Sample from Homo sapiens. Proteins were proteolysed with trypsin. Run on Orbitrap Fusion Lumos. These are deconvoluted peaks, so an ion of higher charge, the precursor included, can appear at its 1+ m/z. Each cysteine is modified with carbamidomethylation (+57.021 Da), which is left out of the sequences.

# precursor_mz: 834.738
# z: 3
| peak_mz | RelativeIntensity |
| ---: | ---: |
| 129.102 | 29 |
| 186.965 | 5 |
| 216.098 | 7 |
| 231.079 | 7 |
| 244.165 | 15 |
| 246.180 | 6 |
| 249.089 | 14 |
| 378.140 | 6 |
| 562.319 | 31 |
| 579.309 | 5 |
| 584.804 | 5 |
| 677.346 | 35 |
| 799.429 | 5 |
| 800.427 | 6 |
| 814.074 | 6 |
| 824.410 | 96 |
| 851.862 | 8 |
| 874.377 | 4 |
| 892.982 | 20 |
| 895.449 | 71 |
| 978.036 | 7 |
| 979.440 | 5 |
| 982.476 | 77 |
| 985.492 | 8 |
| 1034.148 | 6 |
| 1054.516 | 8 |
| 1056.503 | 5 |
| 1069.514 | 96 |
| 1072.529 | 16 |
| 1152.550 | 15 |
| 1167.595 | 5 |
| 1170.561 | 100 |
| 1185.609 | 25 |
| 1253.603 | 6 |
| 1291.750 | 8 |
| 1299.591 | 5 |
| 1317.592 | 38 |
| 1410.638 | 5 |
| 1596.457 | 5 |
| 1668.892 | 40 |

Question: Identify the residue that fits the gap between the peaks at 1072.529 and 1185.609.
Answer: Spacing 113.080 -> leucine or isoleucine (L/I), residue mass 113.084.

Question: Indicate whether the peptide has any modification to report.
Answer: Yes, the peptide has oxidation on M12.

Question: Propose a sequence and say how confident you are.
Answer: LKDLNSQADSLM(+15.99)TSSAFDTSQVK - almost certain, 99%

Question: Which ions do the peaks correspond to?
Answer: 129.102 y1-H2O, 216.098 SQ internal, 231.079 M(+15.99)T-H2O internal, 246.180 y2, 249.089 M(+15.99)T internal, 562.319 y5, 677.346 y6, 799.429 b7, 824.410 y7, 895.449 y8, 982.476 y9, 985.492 b9, 1054.516 b10-H2O, 1069.514 y10, 1072.529 b10, 1152.550 y11-H2O, 1167.595 b11-H2O, 1170.561 y11, 1185.609 b11, 1253.603 y12-CH4SO, 1299.591 y12-H2O, 1317.592 y12

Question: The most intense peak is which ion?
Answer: m/z 1170.561 = y11; the last 11 residues (TSSAFDTSQVK), charge 1+.